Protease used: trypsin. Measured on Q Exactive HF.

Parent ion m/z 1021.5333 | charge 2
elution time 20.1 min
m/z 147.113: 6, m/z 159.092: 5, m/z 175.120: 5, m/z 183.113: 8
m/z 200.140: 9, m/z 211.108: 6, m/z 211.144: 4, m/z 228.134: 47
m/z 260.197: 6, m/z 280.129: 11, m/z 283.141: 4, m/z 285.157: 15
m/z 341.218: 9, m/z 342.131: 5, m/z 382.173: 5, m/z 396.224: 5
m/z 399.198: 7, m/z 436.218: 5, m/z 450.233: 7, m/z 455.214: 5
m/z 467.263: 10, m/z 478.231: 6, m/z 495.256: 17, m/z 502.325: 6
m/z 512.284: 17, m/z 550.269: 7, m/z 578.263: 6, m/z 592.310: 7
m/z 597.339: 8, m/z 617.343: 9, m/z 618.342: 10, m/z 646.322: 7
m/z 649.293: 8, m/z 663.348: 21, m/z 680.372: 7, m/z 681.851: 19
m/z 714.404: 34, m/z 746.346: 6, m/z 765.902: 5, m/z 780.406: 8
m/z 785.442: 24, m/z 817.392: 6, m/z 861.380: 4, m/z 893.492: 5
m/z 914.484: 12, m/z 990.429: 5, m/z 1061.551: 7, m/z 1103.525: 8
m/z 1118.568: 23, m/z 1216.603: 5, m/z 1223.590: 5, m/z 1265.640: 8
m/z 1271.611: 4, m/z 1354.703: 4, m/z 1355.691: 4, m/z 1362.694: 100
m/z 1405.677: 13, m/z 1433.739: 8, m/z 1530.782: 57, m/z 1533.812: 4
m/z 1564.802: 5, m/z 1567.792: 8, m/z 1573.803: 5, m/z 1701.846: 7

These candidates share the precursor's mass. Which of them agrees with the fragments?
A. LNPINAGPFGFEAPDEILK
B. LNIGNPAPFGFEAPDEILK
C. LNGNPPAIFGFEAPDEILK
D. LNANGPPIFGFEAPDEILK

LNIGNPAPFGFEAPDEILK, option B. Counting the matched b and y ions gives 14 for A, 19 for B, 13 for C and 11 for D.

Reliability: 99%
Peak assignments:
| m/z | ion |
|---|---|
| 147.11 | y1 |
| 200.14 | a2 |
| 211.11 | b2-NH3 |
| 228.13 | b2 |
| 260.20 | y2 |
| 283.14 | int(NPA) |
| 285.16 | int(NIG) |
| 341.22 | b3 |
| 342.13 | int(PDE) |
| 399.20 | int(NIGN) |
| 455.21 | int(PDEI) |
| 495.26 | b5-NH3 |
| 502.33 | y4 |
| 512.28 | b5 |
| 578.26 | int(PFGFE) |
| 592.31 | b6-NH3 |
| 663.35 | b7-NH3 |
| 680.37 | b7 |
| 681.85 | y12++ |
| 714.40 | y6 |
| 765.90 | y14++ |
| 785.44 | y7 |
| 914.48 | y8 |
| 1061.55 | y9 |
| 1118.57 | y10 |
| 1265.64 | y11 |
| 1362.69 | y12 |
| 1433.74 | y13 |
| 1530.78 | y14 |
| 1701.85 | y16 |